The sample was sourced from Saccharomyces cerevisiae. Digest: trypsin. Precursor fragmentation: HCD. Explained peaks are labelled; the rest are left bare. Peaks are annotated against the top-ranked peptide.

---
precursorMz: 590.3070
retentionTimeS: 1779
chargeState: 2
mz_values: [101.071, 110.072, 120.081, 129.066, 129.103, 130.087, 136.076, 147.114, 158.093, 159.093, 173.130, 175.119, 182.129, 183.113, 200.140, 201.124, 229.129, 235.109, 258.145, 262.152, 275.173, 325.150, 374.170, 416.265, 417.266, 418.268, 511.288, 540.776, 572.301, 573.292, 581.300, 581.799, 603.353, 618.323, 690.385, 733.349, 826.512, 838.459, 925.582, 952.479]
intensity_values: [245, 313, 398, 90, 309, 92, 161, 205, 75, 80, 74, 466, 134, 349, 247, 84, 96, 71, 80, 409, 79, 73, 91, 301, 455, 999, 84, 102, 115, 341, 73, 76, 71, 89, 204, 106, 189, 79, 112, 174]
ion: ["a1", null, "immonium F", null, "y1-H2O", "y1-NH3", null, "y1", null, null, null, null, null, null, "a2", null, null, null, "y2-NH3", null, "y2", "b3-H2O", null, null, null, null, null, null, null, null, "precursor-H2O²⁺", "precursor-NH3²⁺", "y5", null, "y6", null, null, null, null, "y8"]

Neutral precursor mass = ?
Take the m/z, subtract 1.00728, multiply what remains by 2, and you get 1178.599 Da.

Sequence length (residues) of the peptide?
10 residues long.

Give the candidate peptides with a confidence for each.
QVDFSNTLQK (very high)

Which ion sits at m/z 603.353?
That's y5 at m/z 603.353, in other words the last 5 residues (NTLQK), charge 1+.

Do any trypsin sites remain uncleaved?
No missed sites.